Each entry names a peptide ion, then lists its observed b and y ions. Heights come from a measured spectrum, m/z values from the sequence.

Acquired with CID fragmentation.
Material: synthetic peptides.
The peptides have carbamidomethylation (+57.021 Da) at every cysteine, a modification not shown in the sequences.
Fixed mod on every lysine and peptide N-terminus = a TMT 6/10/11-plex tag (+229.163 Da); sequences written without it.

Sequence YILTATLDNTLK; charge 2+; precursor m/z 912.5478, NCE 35
376.276	28	y1
393.234	50	b1
489.360	15	y2
506.318	54	b2
590.407	14	y3
619.402	53	b3
659.893	3	y10++
704.450	100	y4
720.449	47	b4
791.486	30	b5
819.477	40	y5
892.534	28	b6
932.561	23	y6
1005.618	6	b7
1033.609	48	y7
1104.646	42	y8
1120.645	73	b8
1205.694	57	y9
1234.688	6	b9
1318.778	45	y10
1335.736	9	b10
1431.862	30	y11
1448.820	10	b11

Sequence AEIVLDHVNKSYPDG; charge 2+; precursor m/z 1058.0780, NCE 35
301.207	1	b1
430.250	16	b2
543.334	16	b3
642.402	21	b4
680.838	1	y10++
737.380	1	y11++
755.486	14	b5
786.915	1	y12++
789.474	27	b10++
832.990	22	b11++
870.513	73	b6
895.472	5	y6
907.978	2	y14++
914.522	65	b12++
963.048	2	b13++
1007.572	11	b7
1009.515	16	y7
1020.562	100	b14++
1106.641	8	b8
1108.584	9	y8
1220.684	4	b9
1245.642	34	y9
1360.669	9	y10
1473.754	6	y11
1572.822	4	y12
1685.906	2	y13

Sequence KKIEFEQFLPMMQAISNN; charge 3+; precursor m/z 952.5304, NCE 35
334.136	2	y3
447.220	1	y4
593.910	2	b4++
646.315	1	y6
731.965	4	b6++
777.356	2	y7
795.995	5	b7++
869.529	22	b8++
908.396	22	y8
926.071	100	b9++
974.597	2	b10++
1005.449	10	y9
1040.118	15	b11++
1105.638	16	b12++
1118.533	2	y10
1135.082	1	y17++
1169.667	21	b13++
1205.186	41	b14++
1261.728	46	b15++
1305.244	9	b16++
1851.135	1	b9

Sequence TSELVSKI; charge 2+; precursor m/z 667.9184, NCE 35
331.218	12	b1
418.250	9	b2
489.360	14	y2
547.292	50	b3
576.392	55	y3
602.371	100	b7++
660.377	30	b4
675.460	25	y4
759.445	40	b5
788.544	40	y5
846.477	11	b6
917.587	13	y6
1004.619	33	y7